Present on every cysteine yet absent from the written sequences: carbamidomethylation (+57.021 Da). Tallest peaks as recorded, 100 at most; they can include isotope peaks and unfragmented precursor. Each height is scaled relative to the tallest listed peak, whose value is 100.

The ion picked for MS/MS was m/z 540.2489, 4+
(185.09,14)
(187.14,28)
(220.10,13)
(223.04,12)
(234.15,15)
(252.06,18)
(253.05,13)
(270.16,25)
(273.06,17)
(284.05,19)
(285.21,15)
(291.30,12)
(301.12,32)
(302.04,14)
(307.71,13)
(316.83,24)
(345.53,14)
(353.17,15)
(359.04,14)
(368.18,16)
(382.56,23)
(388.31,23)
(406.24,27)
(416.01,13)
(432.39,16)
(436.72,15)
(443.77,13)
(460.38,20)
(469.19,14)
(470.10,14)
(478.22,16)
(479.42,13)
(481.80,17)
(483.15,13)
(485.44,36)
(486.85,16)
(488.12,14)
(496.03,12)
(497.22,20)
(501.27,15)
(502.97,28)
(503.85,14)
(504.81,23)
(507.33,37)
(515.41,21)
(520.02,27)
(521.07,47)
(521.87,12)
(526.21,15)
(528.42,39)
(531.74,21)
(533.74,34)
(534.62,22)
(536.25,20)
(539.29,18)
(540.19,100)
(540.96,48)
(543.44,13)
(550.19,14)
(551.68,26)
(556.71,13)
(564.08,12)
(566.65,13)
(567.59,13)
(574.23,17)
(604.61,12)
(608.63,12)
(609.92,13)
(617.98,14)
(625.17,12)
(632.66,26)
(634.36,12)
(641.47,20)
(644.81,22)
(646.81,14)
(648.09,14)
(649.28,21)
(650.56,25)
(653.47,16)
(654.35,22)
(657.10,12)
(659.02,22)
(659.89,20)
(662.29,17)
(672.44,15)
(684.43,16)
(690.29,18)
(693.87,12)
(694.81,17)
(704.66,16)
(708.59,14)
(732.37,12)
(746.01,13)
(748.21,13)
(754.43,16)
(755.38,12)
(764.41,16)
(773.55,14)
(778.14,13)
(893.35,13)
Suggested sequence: K[Label:13C(6)15N(2)]M[Oxidation]ADFHK[Label:13C(6)15N(2)]EEMDDQDK[Label:13C(6)15N(2)]DK[Label:13C(6)15N(2)]
Confidence: moderate, 75%
Competing matches: K[Label:13C(6)15N(2)]MADFHK[Label:13C(6)15N(2)]EEM[Oxidation]DDQDK[Label:13C(6)15N(2)]DK[Label:13C(6)15N(2)] - very weak, 25%
The site of the modification is ambiguous.
Protein's organism: Homo sapiens
Fragment assignments (top candidate): 270.16 y2; 284.05 b2; 406.24 y3; 469.19 y11^3+; 470.10 b4; 649.28 y5; 754.43 b6; 764.41 y6

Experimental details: Sample origin: Homo sapiens. Measured on Orbitrap Fusion. Fragment m/z values are accurate only to about 0.5.